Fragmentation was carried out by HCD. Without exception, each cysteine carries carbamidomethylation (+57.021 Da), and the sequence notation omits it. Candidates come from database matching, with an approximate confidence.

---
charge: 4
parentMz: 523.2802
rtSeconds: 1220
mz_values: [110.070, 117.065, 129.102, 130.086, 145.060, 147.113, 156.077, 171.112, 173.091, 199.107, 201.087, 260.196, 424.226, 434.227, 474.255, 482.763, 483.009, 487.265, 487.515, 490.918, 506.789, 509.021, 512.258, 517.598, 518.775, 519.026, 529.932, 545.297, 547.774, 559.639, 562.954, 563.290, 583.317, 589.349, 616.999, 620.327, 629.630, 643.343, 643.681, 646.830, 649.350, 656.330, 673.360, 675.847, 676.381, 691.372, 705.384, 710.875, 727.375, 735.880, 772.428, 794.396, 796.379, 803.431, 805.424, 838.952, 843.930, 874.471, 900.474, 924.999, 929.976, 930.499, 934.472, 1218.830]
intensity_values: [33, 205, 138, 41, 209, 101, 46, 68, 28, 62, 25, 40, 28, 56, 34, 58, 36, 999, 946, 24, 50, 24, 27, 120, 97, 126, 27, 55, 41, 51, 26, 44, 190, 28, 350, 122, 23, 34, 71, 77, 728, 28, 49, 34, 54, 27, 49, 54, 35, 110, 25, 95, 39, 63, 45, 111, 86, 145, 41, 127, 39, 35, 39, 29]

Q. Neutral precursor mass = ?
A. Neutral mass: 2089.092 Da; formula: (m/z − 1.00728) × 4.

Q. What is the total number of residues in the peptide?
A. It has 20 residues.

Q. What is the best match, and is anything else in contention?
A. {"GSPTAAGKKTEKEESTEVLK": 0.99}

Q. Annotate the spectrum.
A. y18^4 at 487.265 | y18^4 13C at 487.515 | y18^3 at 649.350 | y17^3 at 616.999 | b2 at 145.060 | a2 at 117.065 | y16^3 at 583.317 | y16^2 at 874.471 | y1-H2O at 129.102 | y17^2 at 924.999 | p-NH3^4 at 519.026 | y15^2 at 838.952 | y1 at 147.113 | p-H2O^4 at 518.775 | y11^2 at 646.830 | internal PT-CO at 171.112 | y14^2 at 803.431 | internal PT at 199.107 | y12^2 at 710.875 | y6 at 676.381 | y15^3 at 559.639 | y7 at 805.424 | y1-NH3 at 130.086 | y2 at 260.196 | y8 at 934.472 | b13^2 at 643.343 | y12^3 at 474.255 | y5 at 589.349 | internal TA at 173.091 | y19^4 at 509.021